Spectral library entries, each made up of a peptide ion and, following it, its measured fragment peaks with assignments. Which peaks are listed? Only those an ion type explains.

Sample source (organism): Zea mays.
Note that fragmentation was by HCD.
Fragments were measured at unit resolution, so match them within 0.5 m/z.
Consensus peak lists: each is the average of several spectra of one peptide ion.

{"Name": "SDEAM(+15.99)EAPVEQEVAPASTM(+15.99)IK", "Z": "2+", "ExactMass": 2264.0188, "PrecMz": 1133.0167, "peaks": [[203.19,90,"b2"],[332.33,99,"b3"],[385.24,94,"b4-H2O"],[403.29,140,"b4"],[508.36,130,"y4"],[595.30,110,"y5"],[651.41,125,"a6 or y12-H2O^2"],[666.39,115,"y6"],[679.33,129,"b6"],[732.35,138,"b7-H2O"],[750.42,240,"b7"],[751.43,101,"b7 13C"],[758.58,120,"y14^2"],[763.49,1000,"y7"],[764.45,306,"y7 13C"],[794.29,111,"y15^2"],[816.53,103,"y8-H2O"],[834.53,513,"y8"],[835.60,127,"y8 13C"],[1062.70,187,"y10"],[1319.88,167,"y12"],[1320.74,107,"y12 13C"],[1515.85,644,"y14"],[1516.88,571,"y14 13C"],[1586.93,163,"y15"]]}
Reliability: very strong, 99%

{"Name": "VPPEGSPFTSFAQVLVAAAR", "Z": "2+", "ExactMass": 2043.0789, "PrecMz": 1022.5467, "peaks": [[423.28,85,"b4"],[549.36,149,"b6-H2O"],[567.36,174,"b6"],[600.47,171,"y6"],[898.71,221,"y9"],[1045.69,194,"y10"],[1132.73,307,"y11"],[1233.76,263,"y12"],[1345.73,59,"b13"],[1477.95,1000,"y14"],[1478.95,722,"y14 13C"],[1564.97,141,"y15"],[1565.94,90,"y15 13C"],[1621.96,236,"y16"],[1750.92,91,"y17"],[1752.04,80,"y17 13C"],[1847.98,803,"y18"],[1848.95,602,"y18 13C"]]}
Reliability: very strong, 99%

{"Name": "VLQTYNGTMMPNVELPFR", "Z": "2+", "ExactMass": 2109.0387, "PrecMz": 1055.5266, "peaks": [[136.07,246,"imm. Y"],[175.20,344,"y1"],[185.14,333,"a2"],[213.18,251,"b2"],[341.32,288,"b3"],[419.29,438,"y3"],[424.32,198,"b4-H2O"],[442.43,151,"b4"],[532.43,384,"y4"],[533.42,181,"y4 13C"],[661.40,255,"y5"],[760.46,198,"y6"],[971.62,1000,"y8"],[972.64,703,"y8 13C"],[1102.72,371,"y9"],[1103.68,264,"y9 13C"],[1233.70,343,"y10"],[1234.67,257,"y10 13C"],[1334.84,228,"y11"],[1391.84,477,"y12"],[1392.80,305,"y12 13C"],[1505.83,436,"y13"],[1506.80,436,"y13 13C"],[1669.02,156,"y14"],[1669.93,183,"y14 13C"],[1770.89,205,"b16-H2O"]]}
Reliability: very strong, 99%

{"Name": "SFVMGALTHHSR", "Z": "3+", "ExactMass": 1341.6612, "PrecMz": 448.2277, "peaks": [[175.30,96,"y1"],[207.25,1000,"a2"],[235.28,252,"b2"],[262.25,91,"y2"],[319.31,71,"y5^2"],[334.26,46,"b3"],[375.92,82,"y6^2"],[382.28,36,"y3-NH3"],[399.31,205,"y3"],[400.32,28,"y3 13C"],[411.47,50,"y7^2"],[439.96,189,"y8^2"],[505.46,201,"y9^2"],[536.39,242,"y4"],[537.38,44,"y4 13C"],[554.85,45,"y10^2"],[593.38,28,"b6"],[637.43,326,"y5"],[638.41,73,"y5 13C"],[750.51,148,"y6"],[751.50,36,"y6 13C"],[821.55,52,"y7"],[861.54,29,"y8-NH3"],[878.59,371,"y8"],[879.56,109,"y8 13C"],[1009.60,58,"y9"]]}
Reliability: very strong, 99%

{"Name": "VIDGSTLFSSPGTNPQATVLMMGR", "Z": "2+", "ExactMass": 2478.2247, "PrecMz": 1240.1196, "peaks": [[175.17,81,"y1"],[232.21,135,"y2"],[363.20,132,"y3"],[385.24,63,"b4"],[494.33,167,"y4"],[555.40,97,"b6-H2O"],[573.44,113,"b6"],[607.46,174,"y5"],[608.44,61,"y5 13C"],[658.45,62,"a7"],[668.50,90,"b7-H2O"],[686.41,96,"b7"],[706.42,176,"y6"],[736.90,116,"y14^2"],[807.46,156,"y7"],[878.57,70,"y8"],[1103.65,538,"y10"],[1217.65,214,"y11"],[1218.68,62,"y11 13C"],[1318.77,87,"y12"],[1375.83,114,"y13"],[1454.90,62,"y14-H2O"],[1472.87,1000,"y14"],[1559.90,325,"y15"],[1560.89,122,"y15 13C"],[1646.88,382,"y16"],[1647.85,167,"y16 13C"],[1793.95,254,"y17"],[1794.90,118,"y17 13C"]]}
Reliability: very strong, 99%